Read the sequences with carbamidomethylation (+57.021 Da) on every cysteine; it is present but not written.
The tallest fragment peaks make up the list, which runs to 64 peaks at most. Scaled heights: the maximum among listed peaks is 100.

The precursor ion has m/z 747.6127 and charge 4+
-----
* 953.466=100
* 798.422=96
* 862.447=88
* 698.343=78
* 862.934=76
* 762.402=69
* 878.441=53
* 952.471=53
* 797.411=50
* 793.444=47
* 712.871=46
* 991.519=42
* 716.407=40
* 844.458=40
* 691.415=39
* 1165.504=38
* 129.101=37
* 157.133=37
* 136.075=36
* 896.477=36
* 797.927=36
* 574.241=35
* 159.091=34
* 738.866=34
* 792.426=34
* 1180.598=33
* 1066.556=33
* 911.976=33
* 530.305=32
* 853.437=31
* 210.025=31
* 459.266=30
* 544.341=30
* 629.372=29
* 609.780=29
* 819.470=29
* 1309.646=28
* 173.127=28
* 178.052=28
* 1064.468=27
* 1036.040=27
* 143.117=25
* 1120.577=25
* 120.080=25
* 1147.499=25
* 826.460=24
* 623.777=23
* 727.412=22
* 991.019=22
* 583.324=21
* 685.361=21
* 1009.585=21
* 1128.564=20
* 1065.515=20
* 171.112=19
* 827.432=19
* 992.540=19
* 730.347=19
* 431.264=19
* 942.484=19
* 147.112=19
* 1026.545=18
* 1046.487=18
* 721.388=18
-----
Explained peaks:
147.112: y1
583.324: y5
698.343: y6
797.411: y7
896.477: y8
1009.585: y9
712.871: y13^2
762.402: y14^2
797.927: y15^2
862.447: y16^2
911.976: y17^2
991.019: y19^2
1128.564: y21^2
1165.504: b11
1046.487: b20^2
129.101: y1-18
992.540: y9-17
853.437: y16-18^2
1147.499: b11-18
574.241: b11-18^2
623.777: b12-18^2
120.080: immonium F
136.075: immonium Y
991.519: y19^2 iso1
Possible identities:
- YDSAHGTFQGTVEAVGDDKLVVN[Deamidated]GHEIK: good
Mods: deamidation on N23 | Formula: C130H199N35O46 | Calculated mass: 2986.4308 Da | Precursor error: -3.1 ppm | Share of listed intensity explained: 39% | Backbone bonds with an ion: 13 of 27 | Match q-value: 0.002 | Neutral mass: 2986.422 Da | Residues whose order the peaks leave open: Y1-T7, F8-Q9, G10-T11, G16-K19, G24-I27

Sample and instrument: Digestion of the proteins employed trypsin. Spectra were acquired by HCD fragmentation; the instrument was LTQ Orbitrap Elite.